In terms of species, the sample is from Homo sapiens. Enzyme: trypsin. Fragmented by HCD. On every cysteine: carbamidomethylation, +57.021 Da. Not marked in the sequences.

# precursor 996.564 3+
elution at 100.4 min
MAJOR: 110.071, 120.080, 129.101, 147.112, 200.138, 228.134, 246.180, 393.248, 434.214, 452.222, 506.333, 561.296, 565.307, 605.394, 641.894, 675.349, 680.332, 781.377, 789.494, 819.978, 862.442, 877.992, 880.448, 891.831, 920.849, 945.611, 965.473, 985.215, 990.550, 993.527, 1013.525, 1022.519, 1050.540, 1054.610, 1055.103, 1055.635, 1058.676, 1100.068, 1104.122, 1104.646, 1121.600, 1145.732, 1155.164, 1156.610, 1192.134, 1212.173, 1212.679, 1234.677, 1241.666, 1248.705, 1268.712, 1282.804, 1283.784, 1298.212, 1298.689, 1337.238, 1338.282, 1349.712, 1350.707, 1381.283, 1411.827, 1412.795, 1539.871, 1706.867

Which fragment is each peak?
y(1) +K = 147.112, y(2) +V = 246.180, y(3) +F = 393.248, y(4) +L = 506.333, y(5) +V = 605.394, y(9) = 945.611, y(10) +L = 1058.676, y(11) +S = 1145.732, y(12) +H = 1282.804, y(12)++ = 641.894, y(13) +E = 1411.827, y(14) +Q = 1539.871, y(15)++ +V = 819.978, y(20)++ = 1054.610, y(21)++ +V = 1104.122, y(23)++ +DT = 1212.173, y(24)++ +L = 1268.712, y(25)++ +H = 1337.238, y(25)+++ = 891.831, y(26)+++ +S = 920.849, b(2) +NL = 228.134, b(4) +SH = 452.222, b(5) +L = 565.307, b(6) +D = 680.332, b(7) +T = 781.377, b(8) +V = 880.448, b(9) +L = 993.527, b(10) +G = 1050.540, b(11) +A = 1121.600, b(11)++ = 561.296, b(12) +L = 1234.677, b(13) +D = 1349.712, b(13)++ = 675.349, b(18)++ = 965.473, b(21)++ +LGV = 1100.068, b(22)++ +L = 1156.610, b(23)++ +A = 1192.134, b(24)++ +V = 1241.666, b(25)++ +L = 1298.212, y(1)-H2O = 129.101, b(4)-H2O = 434.214, b(8)-H2O = 862.442, b(19)-NH3++ = 1013.525, a(2) = 200.138, precursor-H2O+++ = 990.550, imm(H) = 110.071, imm(F) = 120.080, y(20)++ 13C = 1055.103, y(23)++ 13C = 1212.679, b(13) 13C = 1350.707

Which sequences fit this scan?
NLSHLDTVLGALDVQEHSLGVLAVLFVK
P(correct): 90%